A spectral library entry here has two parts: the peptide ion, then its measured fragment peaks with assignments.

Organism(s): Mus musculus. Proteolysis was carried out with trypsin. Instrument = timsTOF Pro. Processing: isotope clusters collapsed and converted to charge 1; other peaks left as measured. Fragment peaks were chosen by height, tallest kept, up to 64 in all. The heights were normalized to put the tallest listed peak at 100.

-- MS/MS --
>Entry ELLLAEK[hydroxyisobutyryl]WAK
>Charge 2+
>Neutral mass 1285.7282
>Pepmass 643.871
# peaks
(215.139, 3.75) "a2";
(216.141, 4.34);
(243.134, 5.37) "b2";
(286.202, 4.25);
(338.208, 11.77) "b3-H2O";
(356.217, 8.00) "b3";
(357.223, 11.19);
(384.209, 4.52);
(404.228, 4.95) "y3";
(419.242, 8.89);
(424.302, 4.23);
(434.706, 3.69);
(441.317, 3.91);
(466.268, 3.45) "y7 2+";
(466.773, 7.28);
(469.299, 6.27) "b4";
(475.216, 4.12);
(482.203, 4.95);
(501.248, 6.06);
(522.333, 12.26) "b5-H2O";
(522.804, 8.62) "y8 2+";
(534.816, 3.34);
(561.822, 3.18) "b9-H2O 2+";
(568.287, 2.78);
(577.838, 3.44);
(578.317, 2.76);
(579.361, 3.27);
(587.318, 4.11);
(589.315, 3.07);
(601.301, 3.94) "AEK[hydroxyisobutyryl]W internal";
(618.360, 8.26) "y4";
(634.446, 7.17);
(636.785, 5.88);
(639.301, 5.07);
(654.351, 3.42);
(675.358, 3.32);
(698.373, 2.44);
(711.403, 2.93);
(745.098, 4.47);
(747.404, 35.69) "y5";
(764.392, 3.54);
(771.495, 2.83);
(784.442, 2.91);
(795.893, 2.98);
(798.459, 3.20);
(800.437, 3.02) "y6-H2O";
(818.441, 100.00) "y6";
(871.524, 2.66);
(931.524, 67.48) "y7";
(932.608, 2.90);
(945.553, 2.81);
(960.562, 4.12);
(961.539, 3.54);
(1024.588, 3.98);
(1042.508, 6.74);
(1044.615, 44.68) "y8";
(1060.601, 2.88);
(1061.576, 2.39);
(1069.623, 2.90);
(1090.660, 2.76);
(1140.630, 2.77) "b9";
(1268.728, 7.28);
(1287.658, 7.95);
(1287.739, 24.99)
Estimated confidence: 0.90